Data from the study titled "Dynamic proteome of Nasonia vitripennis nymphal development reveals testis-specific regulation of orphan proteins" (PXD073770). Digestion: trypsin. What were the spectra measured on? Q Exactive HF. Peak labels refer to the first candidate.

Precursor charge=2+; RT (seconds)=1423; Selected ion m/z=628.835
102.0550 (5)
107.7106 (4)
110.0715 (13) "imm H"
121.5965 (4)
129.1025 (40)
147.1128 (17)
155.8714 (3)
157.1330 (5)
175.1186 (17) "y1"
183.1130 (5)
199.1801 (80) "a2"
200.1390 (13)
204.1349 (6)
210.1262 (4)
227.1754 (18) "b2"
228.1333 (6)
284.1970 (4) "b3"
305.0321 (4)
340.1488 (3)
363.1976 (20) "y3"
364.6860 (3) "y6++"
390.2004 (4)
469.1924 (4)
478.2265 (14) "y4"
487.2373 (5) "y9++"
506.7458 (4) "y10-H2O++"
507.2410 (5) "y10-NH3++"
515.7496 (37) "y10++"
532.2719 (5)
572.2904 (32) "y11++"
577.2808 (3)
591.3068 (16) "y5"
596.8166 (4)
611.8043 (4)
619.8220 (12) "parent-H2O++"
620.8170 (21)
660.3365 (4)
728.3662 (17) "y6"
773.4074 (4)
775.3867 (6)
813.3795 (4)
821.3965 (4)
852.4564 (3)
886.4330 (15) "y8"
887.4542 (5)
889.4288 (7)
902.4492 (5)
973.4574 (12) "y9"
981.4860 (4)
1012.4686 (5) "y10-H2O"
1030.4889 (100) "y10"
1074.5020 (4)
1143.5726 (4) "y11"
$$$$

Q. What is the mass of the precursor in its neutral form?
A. Neutral mass = 2 × (m/z − 1.00728) = 1255.655 Da.

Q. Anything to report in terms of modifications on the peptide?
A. No, none.

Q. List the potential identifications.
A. IIGSGTHLDTSR
Estimated probability: 99%

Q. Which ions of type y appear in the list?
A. y1, y3, y4, y5, y6, y8, y9, y10 and y11.

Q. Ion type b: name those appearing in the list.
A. b2 and b3.